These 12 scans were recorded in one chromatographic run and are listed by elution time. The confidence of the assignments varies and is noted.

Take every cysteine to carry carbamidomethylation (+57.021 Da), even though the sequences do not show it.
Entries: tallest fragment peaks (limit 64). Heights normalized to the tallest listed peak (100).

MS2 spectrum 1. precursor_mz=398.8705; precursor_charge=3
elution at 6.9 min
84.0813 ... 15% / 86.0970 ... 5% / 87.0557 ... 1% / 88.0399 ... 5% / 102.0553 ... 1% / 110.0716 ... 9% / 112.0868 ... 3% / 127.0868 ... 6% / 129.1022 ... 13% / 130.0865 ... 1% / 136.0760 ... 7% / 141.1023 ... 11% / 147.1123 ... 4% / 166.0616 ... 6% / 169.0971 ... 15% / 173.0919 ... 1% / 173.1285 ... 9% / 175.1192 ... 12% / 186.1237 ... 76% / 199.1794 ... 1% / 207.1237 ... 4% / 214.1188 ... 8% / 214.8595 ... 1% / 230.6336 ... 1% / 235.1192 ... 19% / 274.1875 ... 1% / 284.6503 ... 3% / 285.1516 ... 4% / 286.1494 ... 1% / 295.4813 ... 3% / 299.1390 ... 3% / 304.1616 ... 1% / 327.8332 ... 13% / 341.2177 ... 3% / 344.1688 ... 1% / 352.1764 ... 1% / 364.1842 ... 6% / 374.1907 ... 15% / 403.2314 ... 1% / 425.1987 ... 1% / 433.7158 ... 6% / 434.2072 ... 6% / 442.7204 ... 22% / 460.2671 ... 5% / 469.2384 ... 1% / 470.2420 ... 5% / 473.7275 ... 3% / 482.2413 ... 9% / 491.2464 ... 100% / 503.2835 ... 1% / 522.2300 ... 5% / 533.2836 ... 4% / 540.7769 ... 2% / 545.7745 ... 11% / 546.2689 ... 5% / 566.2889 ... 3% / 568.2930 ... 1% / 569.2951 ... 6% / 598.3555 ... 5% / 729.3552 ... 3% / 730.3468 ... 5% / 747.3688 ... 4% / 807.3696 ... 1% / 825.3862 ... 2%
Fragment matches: y8 2+ = 491.2464, a2 = 186.1237, y7 2+ = 442.7204, int(PH) = 235.1192, y6 2+ = 374.1907, y8 3+ = 327.8332, y1 = 175.1192, imm. H = 110.0716, y8-H2O 2+ = 482.2413, b2 = 214.1188, y7-H2O 2+ = 433.7158, y7-NH3 2+ = 434.2072, int(PHTAD) = 522.2300, y6-NH3 = 730.3468, y3 = 460.2671, imm. D = 88.0399, int(PH-CO) = 207.1237, y6 = 747.3688, y7 3+ = 295.4813, imm. R-NH3 = 112.0868, y9 2+ = 540.7769, y3 2+ = 230.6336, a1 = 87.0557, imm. E = 102.0553, y2 = 304.1616, int(TA) = 173.0919, y2-H2O = 286.1494
ID: NVPHTADRER
How sure: 99%
Lower-ranked matches: none

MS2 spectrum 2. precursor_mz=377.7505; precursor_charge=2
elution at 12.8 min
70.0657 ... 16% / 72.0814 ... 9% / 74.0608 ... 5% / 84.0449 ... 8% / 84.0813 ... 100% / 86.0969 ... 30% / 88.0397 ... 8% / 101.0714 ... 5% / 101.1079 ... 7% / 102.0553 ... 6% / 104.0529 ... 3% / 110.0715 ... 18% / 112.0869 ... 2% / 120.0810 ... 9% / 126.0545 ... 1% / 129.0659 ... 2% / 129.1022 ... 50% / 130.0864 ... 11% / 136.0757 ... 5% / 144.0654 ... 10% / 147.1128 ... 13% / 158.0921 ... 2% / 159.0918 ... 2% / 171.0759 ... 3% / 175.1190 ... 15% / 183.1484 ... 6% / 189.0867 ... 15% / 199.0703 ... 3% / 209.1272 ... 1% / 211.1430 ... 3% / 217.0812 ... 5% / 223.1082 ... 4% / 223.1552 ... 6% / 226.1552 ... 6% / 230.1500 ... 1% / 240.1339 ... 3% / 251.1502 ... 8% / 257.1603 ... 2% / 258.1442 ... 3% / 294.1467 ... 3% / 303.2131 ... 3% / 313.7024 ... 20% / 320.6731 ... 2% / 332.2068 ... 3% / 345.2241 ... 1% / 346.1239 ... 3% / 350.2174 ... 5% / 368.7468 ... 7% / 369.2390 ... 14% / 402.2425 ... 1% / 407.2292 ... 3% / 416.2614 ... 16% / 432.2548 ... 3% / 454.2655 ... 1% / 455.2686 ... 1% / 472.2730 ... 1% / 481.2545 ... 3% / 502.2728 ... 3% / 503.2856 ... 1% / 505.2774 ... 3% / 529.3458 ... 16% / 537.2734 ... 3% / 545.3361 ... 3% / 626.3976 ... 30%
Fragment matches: imm. K-NH3 = 84.0813, y6 = 626.3976, imm. L/I = 86.0969, y6 2+ = 313.7024, y5 = 529.3458, y4 = 416.2614, imm. P = 70.0657, y1 = 175.1190, parent-NH3 2+ = 369.2390, imm. V = 72.0814, a1 = 101.1079, parent-H2O 2+ = 368.7468, b2 = 226.1552, y1-NH3 = 158.0921, imm. R-NH3 = 112.0869, y2-NH3 = 257.1603, y3 = 345.2241, b2-NH3 = 209.1272
ID: KPLAAVR
How sure: 99%
Lower-ranked matches: none

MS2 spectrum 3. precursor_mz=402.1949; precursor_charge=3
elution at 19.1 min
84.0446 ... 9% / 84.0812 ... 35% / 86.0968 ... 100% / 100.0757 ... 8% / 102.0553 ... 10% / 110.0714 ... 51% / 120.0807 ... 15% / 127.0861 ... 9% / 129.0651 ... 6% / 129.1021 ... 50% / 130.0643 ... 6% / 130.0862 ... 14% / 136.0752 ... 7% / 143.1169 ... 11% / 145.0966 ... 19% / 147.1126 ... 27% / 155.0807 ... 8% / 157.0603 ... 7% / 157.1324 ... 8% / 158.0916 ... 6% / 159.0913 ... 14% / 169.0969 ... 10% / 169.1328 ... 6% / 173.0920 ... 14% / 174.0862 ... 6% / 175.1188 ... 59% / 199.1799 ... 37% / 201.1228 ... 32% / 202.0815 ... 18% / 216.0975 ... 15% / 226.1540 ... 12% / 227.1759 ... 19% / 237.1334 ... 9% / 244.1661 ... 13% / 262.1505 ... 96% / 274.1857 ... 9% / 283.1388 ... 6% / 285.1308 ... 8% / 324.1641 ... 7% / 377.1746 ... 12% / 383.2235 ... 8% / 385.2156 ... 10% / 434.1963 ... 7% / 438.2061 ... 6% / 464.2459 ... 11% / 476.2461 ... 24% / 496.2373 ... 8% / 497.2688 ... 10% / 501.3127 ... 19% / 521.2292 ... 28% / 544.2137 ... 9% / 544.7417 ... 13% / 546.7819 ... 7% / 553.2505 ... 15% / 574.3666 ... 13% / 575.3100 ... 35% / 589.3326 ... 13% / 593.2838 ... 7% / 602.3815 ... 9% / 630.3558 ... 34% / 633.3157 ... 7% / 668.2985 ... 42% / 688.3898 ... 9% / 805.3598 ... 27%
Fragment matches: y2 = 262.1505, y1 = 175.1188, imm. H = 110.0714, y6 = 668.2985, y5 = 521.2292, y7 = 805.3598, imm. F = 120.0807, y10 2+ = 553.2505, y10-NH3 2+ = 544.7417, y3 = 377.1746, y9 2+ = 496.2373, int(SVH) = 324.1641, y4 = 434.1963, int(NSVH) = 438.2061, y1-NH3 = 158.0916, b3-H2O = 283.1388
ID: VNSVHFSGDSR
How sure: 99%
Lower-ranked matches: none

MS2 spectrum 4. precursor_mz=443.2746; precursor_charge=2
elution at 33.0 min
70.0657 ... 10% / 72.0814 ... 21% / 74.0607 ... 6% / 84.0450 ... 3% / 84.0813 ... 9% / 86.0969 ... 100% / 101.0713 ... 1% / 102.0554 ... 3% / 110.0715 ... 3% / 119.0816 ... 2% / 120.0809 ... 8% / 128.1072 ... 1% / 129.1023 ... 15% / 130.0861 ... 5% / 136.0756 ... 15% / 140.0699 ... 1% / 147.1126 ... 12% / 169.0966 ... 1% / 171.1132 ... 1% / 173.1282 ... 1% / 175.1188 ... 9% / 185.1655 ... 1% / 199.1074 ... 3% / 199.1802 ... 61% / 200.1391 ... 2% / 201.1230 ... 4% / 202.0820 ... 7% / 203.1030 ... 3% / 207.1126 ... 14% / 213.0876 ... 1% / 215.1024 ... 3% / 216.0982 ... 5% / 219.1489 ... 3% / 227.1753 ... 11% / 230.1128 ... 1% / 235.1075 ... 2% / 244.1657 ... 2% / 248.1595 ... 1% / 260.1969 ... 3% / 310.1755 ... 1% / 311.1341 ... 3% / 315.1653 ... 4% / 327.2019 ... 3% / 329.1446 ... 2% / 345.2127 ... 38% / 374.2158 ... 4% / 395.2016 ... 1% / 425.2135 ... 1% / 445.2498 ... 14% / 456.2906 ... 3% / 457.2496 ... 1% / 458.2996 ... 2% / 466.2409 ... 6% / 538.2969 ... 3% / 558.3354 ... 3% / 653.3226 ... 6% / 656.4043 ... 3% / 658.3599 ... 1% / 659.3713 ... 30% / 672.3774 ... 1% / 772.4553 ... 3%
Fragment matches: imm. L/I = 86.0969, a2 = 199.1802, y3 = 345.2127, y6 = 659.3713, y1-H2O = 129.1023, y1 = 147.1126, b2 = 227.1753, imm. P = 70.0657, imm. K-NH3 = 84.0813, int(SN) = 202.0820, imm. T = 74.0607, y1-NH3 = 130.0861, int(ISN) = 315.1653, int(IS) = 201.1230, y3-H2O = 327.2019, y7 = 772.4553, int(PT) = 199.1074, y4 = 458.2996, int(PT-CO) = 171.1132, int(IS-CO) = 173.1282, y2 = 248.1595
ID: LISNIPTK
How sure: 99%
Lower-ranked matches: none

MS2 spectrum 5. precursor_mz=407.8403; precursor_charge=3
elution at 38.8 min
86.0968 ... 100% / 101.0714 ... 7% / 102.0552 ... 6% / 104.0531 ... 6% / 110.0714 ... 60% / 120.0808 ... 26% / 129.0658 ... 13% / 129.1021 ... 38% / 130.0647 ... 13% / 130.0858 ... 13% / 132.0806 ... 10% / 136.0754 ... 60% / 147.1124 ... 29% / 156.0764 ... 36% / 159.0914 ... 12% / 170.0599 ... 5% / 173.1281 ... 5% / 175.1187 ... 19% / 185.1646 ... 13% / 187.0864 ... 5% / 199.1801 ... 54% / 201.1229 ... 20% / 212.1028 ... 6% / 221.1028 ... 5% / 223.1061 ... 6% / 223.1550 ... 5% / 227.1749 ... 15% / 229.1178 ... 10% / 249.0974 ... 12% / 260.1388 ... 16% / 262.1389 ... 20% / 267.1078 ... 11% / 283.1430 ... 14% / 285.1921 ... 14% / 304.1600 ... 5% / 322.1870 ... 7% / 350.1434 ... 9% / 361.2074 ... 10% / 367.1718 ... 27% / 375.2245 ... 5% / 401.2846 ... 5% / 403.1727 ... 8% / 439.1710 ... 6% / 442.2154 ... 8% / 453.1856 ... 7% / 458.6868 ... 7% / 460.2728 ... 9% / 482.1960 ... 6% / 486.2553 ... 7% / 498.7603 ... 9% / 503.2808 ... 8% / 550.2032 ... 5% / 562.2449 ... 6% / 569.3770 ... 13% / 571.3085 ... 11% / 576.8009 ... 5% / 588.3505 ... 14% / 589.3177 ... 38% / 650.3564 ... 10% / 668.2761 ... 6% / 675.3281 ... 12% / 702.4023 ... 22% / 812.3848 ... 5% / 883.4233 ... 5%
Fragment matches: imm. H = 110.0714, y1 = 156.0764, y3 = 367.1718, a2 = 260.1388, imm. W = 159.0914, y3-NH3 = 350.1434, y6 2+ = 403.1727, y7-H2O 2+ = 458.6868, y5 = 668.2761, y4 = 482.1960, imm. E = 102.0552
ID: TWEHWDPNH
How sure: 99%
Lower-ranked matches: none
Probably mixed in: LLEVVDK (2+, m/z 408.25): y1 = 147.1124, b2 = 227.1749, y2 = 262.1389, y3 = 361.2074, y4 = 460.2728, y5 = 589.3177, y6 = 702.4023

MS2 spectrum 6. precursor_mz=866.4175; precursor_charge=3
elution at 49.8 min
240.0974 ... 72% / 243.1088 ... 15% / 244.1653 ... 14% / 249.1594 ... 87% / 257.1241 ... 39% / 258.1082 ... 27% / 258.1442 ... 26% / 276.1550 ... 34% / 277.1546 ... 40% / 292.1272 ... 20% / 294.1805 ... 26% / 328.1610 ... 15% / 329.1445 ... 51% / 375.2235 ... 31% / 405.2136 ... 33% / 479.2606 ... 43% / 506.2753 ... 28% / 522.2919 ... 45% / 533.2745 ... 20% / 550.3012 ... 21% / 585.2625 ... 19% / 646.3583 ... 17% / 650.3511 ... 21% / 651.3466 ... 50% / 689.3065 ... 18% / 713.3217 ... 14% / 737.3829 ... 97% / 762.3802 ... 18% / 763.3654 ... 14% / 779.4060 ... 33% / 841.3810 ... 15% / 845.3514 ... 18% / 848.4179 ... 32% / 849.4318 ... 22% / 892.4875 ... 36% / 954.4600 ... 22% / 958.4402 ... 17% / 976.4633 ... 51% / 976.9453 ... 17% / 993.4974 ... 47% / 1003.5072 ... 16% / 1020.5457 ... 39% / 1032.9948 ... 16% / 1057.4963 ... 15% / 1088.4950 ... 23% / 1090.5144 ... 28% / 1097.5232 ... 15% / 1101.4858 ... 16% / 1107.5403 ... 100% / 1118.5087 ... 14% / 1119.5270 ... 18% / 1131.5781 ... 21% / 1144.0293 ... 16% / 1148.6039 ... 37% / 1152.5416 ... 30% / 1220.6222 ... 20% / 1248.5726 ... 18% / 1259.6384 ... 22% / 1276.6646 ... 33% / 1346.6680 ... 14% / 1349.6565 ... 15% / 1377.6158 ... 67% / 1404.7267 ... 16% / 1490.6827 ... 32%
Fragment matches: y9 = 1107.5403, y6 = 737.3829, a2 = 249.1594, b11 = 1377.6158, y8 = 993.4974, y4 = 522.2919, b2 = 277.1546, int(QQ) = 257.1241, y2 = 276.1550, b3 = 405.2136, y7-NH3 = 848.4179, y3 = 375.2235, b19-H2O 2+ = 1152.5416, y9-NH3 = 1090.5144, y2-H2O = 258.1442, y18-NH3 2+ = 1088.4950, y5 = 650.3511, b4 = 533.2745, y10 = 1220.6222, int(YQ) = 292.1272, b9 = 1119.5270, b10 = 1248.5726, b11 2+ = 689.3065, b5 = 646.3583, y17 2+ = 1032.9948, y11 = 1349.6565, int(NQ) = 243.1088
ID: LYQQLDDKDEEINQQSQFVEK
How sure: 99%
Lower-ranked matches: none

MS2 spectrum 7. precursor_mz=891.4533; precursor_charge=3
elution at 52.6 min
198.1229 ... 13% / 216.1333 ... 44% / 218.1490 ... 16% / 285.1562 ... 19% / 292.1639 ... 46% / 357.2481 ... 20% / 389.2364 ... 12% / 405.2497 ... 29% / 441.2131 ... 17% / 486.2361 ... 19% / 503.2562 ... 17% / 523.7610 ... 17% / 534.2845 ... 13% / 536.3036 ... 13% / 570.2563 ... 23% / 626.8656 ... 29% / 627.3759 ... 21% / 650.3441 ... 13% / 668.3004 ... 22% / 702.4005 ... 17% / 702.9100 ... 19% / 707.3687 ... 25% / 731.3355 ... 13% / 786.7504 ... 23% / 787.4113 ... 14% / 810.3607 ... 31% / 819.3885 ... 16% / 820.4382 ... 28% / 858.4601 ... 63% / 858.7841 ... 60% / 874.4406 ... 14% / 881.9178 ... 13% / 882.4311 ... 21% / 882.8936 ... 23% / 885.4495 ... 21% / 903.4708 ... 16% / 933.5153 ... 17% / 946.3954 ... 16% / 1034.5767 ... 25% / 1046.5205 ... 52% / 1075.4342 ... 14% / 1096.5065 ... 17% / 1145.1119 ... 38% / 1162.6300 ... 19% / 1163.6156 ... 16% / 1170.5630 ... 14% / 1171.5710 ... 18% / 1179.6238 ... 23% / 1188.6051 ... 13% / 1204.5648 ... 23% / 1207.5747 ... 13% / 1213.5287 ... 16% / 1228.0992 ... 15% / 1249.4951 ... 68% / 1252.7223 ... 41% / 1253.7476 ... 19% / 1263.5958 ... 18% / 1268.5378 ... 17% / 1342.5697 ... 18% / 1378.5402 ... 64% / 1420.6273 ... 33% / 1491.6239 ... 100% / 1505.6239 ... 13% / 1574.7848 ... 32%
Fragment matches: y11 = 1252.7223, b13 = 1420.6273, y11 2+ = 626.8656, y7-NH3 2+ = 405.2497, b11 = 1204.5648, y16 2+ = 885.4495, b21 2+ = 1171.5710, b8 = 903.4708, y2 = 218.1490, b22 2+ = 1228.0992
ID: FRVTAVNDEGDSEPLESERPIIAK
How sure: 60%
Lower-ranked matches: none

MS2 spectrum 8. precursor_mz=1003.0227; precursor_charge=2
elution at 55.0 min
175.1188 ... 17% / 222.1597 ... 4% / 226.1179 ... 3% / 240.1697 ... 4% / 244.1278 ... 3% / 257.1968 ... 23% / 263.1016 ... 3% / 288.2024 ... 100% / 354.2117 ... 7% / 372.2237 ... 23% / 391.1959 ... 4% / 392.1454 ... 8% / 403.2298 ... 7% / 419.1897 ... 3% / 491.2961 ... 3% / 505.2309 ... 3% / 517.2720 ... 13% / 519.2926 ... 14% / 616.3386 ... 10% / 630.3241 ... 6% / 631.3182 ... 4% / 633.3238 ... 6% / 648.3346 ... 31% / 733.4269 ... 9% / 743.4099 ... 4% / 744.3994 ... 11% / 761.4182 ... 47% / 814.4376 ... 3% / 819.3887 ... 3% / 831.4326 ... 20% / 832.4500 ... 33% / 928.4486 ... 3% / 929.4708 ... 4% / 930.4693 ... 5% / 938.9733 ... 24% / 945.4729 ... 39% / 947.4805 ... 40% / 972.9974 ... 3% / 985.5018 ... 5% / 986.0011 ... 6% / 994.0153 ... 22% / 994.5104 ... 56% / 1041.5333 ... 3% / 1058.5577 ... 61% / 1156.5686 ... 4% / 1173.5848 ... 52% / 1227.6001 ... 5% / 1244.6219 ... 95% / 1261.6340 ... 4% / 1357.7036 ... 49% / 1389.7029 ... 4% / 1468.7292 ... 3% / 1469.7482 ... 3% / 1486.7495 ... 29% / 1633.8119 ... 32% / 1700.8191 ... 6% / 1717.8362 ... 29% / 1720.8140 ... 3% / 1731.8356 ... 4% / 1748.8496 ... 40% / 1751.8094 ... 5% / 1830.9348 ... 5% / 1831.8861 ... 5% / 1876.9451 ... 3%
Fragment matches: y2 = 288.2024, y11 = 1244.6219, y9 = 1058.5577, parent-NH3 2+ = 994.5104, y10 = 1173.5848, y12 = 1357.7036, b6 = 761.4182, b8 = 947.4805, y15 = 1748.8496, y8 = 945.4729, b7 = 832.4500, y14 = 1633.8119, b5 = 648.3346, y13 = 1486.7495, b15 = 1717.8362, y16 2+ = 938.9733, b2 = 257.1968, b3 = 372.2237, parent-H2O 2+ = 994.0153, y7 = 831.4326, y1 = 175.1188, b4 = 519.2926, y4 = 517.2720, y6 = 744.3994, y5 = 616.3386, a6 = 733.4269, int(DFE) = 392.1454, y3 = 403.2298, b3-H2O = 354.2117, b5-H2O = 630.3241, b15-NH3 = 1700.8191, b16 = 1830.9348, y11-NH3 = 1227.6001, y10-NH3 = 1156.5686, b2-NH3 = 240.1697, b12 = 1389.7029, b6-H2O = 743.4099, b11 = 1261.6340, int(KDF) = 391.1959, b8-H2O = 929.4708, b11 2+ = 631.3182, y9-NH3 = 1041.5333, int(DFEI) = 505.2309, y8-NH3 = 928.4486, int(KD) = 244.1278, a4 = 491.2961, int(DF) = 263.1016, y13-H2O = 1468.7292, y16 = 1876.9451, b7-H2O = 814.4376
ID: KKDFEIADLNSQVNDLR
How sure: 99%
Lower-ranked matches: none

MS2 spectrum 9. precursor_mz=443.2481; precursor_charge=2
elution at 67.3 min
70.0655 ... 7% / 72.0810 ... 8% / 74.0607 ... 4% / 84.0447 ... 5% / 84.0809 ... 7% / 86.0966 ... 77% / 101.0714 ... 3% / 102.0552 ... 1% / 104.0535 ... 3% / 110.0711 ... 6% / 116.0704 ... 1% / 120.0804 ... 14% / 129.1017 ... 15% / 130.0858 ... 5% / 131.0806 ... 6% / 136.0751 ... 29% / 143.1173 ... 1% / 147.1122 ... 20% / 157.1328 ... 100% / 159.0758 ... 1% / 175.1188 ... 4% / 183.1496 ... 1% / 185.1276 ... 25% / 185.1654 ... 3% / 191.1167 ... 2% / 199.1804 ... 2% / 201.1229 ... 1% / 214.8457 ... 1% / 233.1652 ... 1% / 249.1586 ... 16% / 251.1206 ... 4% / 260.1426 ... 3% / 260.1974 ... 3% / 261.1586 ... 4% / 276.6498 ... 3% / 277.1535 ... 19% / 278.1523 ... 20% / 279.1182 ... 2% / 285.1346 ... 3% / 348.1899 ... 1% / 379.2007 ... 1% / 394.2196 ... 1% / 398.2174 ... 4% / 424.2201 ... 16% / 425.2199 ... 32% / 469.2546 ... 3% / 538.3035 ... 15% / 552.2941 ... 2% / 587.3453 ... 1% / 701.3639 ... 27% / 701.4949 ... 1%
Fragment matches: a2 = 157.1328, imm. L/I = 86.0966, y3 = 425.2199, imm. Y = 136.0751, y5 = 701.3639, b2 = 185.1276, y2 = 278.1523, y1 = 147.1122, int(LY) = 277.1535, int(YIF) = 424.2201, int(LY-CO) = 249.1586, y1-H2O = 129.1017, y4 = 538.3035, imm. F = 120.0804, imm. K-NH3 = 84.0809, y1-NH3 = 130.0858, int(IF) = 261.1586, y2-H2O = 260.1426, imm. M = 104.0535, int(IF-CO) = 233.1652, b3 = 348.1899
ID: ALYIFMK
How sure: 99%
Lower-ranked matches: none

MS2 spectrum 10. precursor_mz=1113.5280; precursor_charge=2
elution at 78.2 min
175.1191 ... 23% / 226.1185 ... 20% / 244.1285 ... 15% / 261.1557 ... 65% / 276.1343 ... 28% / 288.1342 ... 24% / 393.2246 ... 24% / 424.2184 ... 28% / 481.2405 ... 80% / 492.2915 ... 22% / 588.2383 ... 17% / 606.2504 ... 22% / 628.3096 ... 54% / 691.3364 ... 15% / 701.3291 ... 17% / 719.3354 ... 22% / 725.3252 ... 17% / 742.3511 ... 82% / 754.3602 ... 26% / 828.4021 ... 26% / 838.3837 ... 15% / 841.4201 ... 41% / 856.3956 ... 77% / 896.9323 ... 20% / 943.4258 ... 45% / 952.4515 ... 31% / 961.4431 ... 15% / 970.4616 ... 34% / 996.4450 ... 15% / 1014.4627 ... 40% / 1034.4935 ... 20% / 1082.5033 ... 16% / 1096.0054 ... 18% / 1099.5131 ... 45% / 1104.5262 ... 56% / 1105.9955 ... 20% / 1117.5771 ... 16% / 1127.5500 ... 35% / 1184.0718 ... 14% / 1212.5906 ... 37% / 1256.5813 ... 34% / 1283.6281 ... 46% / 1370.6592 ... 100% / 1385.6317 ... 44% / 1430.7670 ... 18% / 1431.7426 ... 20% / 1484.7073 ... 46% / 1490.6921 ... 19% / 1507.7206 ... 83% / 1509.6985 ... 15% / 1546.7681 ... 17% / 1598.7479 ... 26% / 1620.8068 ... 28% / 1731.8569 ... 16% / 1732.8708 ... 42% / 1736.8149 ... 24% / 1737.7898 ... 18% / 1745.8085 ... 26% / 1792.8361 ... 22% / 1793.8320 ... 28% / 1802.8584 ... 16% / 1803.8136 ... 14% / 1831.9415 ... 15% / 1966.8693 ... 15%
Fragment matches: y12 = 1370.6592, y13 = 1507.7206, y6 = 742.3511, y4 = 481.2405, b8 = 856.3956, y2 = 261.1557, parent-H2O 2+ = 1104.5262, y5 = 628.3096, b14 = 1484.7073, y11 = 1283.6281, y9 = 1099.5131, b9 = 943.4258, b13 = 1385.6317, y7 = 841.4201, b10 = 1014.4627, y10 = 1212.5906, b11 = 1127.5500, y8 = 970.4616, b12 = 1256.5813, y8-H2O = 952.4515, y3 = 424.2184, int(FQ) = 276.1343, y14 = 1620.8068, y16 M+1 = 1793.8320, b15 = 1598.7479, b16 = 1745.8085, y13 2+ = 754.3602, a8 = 828.4021, b3-H2O = 288.1342, b7 = 719.3354, y16 = 1792.8361, b6 = 606.2504, y16 2+ = 896.9323, y18 2+ = 1034.4935, y13-NH3 = 1490.6921, b7-H2O = 701.3291, b6-H2O = 588.2383, y6-NH3 = 725.3252, b8-H2O = 838.3837, a7 = 691.3364, y2-NH3 = 244.1285, b10-H2O = 996.4450
ID: GTFQGDIHSALEEVNFGYNK
How sure: 99%
Lower-ranked matches: none

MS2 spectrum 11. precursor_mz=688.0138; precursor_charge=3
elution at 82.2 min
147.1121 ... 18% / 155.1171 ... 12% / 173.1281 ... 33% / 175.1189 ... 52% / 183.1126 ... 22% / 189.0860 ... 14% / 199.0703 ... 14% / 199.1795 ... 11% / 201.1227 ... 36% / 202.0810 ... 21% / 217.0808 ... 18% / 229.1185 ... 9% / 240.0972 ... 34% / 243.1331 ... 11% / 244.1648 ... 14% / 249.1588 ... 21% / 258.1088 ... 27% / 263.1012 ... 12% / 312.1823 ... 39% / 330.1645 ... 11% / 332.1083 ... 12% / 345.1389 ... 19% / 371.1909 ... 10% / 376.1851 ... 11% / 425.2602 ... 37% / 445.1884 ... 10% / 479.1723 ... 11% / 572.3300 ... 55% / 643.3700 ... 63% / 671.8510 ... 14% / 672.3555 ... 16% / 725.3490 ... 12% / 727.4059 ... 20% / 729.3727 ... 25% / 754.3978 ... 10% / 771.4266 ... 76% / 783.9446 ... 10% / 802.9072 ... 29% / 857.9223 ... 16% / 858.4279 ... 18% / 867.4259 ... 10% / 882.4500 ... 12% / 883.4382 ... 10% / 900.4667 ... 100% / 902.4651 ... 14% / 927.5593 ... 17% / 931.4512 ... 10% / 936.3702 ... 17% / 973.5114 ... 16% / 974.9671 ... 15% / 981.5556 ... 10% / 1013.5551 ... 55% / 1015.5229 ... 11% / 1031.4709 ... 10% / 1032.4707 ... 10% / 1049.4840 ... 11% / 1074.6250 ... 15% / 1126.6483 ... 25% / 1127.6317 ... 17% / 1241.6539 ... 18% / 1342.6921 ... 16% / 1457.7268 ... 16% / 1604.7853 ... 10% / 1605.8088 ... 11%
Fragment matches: y7 = 900.4667, y6 = 771.4266, y5 = 643.3700, y4 = 572.3300, y8 = 1013.5551, y1 = 175.1189, y2 = 312.1823, y3 = 425.2602, b2 = 201.1227, int(EQ-H2O) = 240.0972, a2 = 173.1281, y13 2+ = 802.9072, int(EQ) = 258.1088, y12 2+ = 729.3727, y9 = 1126.6483, b2-H2O = 183.1126, int(SEQ) = 345.1389, int(SE) = 217.0808, y14-NH3 2+ = 858.4279, y10 = 1241.6539, y12 = 1457.7268, y11 = 1342.6921, y14-H2O 2+ = 857.9223, y11 2+ M+1 = 672.3555, y16 2+ = 974.9671, int(SE-CO) = 189.0860, int(SE-H2O) = 199.0703, y11 2+ = 671.8510, int(FD) = 263.1012, y7-H2O = 882.4500, int(DTD) = 332.1083, int(LE) = 243.1331, b3 = 330.1645, b9 = 1049.4840, int(LEQ) = 371.1909, y15 2+ = 931.4512, y6-NH3 = 754.3978, int(DTDL) = 445.1884, y7-NH3 = 883.4382, b9-NH3 = 1032.4707, b9-H2O = 1031.4709, y13 = 1604.7853, int(DL) = 229.1185
ID: LSEQFDTDLLEQAFIHR
How sure: 99%
Lower-ranked matches: none

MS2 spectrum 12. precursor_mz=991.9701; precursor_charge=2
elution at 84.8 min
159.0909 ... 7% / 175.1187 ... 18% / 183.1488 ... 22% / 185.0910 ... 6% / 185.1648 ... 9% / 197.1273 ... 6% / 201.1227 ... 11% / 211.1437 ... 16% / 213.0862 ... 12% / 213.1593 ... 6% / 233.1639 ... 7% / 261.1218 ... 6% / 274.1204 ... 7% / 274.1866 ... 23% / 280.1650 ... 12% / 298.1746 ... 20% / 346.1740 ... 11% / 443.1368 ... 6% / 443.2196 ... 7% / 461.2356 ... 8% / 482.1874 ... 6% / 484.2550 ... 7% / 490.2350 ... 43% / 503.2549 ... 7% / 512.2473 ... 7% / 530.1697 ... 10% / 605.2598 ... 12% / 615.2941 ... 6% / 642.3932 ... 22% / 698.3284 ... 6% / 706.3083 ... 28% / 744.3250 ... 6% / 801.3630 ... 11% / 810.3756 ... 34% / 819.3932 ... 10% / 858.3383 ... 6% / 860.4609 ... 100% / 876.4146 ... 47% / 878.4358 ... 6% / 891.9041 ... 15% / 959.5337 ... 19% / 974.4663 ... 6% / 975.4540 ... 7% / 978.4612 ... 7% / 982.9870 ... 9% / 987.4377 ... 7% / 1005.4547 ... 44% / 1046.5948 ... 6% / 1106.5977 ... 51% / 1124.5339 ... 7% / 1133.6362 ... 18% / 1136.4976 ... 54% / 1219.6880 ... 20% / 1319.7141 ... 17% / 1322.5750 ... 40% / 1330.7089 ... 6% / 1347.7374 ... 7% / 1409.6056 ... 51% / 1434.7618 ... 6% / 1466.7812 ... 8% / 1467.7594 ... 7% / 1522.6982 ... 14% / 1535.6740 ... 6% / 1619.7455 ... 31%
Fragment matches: y11 = 1136.4976, y13 = 1409.6056, y9 = 876.4146, y10 = 1005.4547, y5 = 490.2350, y12 = 1322.5750, y15 2+ = 810.3756, y15 = 1619.7455, y7 = 706.3083, int(PL-CO) = 183.1488, int(PLS) = 298.1746, y1 = 175.1187, int(PL) = 211.1437, y16 2+ = 891.9041, y14 = 1522.6982, y6 = 605.2598, int(PLS-H2O) = 280.1650, b2 = 201.1227, y15-H2O 2+ = 801.3630, b3-H2O = 346.1740, y8 = 819.3932, b4 = 461.2356, imm. W = 159.0909, int(PLSW) = 484.2550, y10-H2O = 987.4377, int(PLSWM) = 615.2941, int(YP) = 261.1218
ID: LSYPLSWMEGLTDGGSNR
How sure: 99%
Lower-ranked matches: none
Probably mixed in: ETDDSSQIFVPFINDVR (2+, m/z 991.48): y2 = 274.1866, y4 = 503.2549, y7 = 860.4609, y8 = 959.5337, y9 = 1106.5977, y11 = 1347.7374, y12 = 1434.7618

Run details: Organism: Nasonia vitripennis. Cleavage enzyme: trypsin. What were the spectra measured on? Q Exactive HF.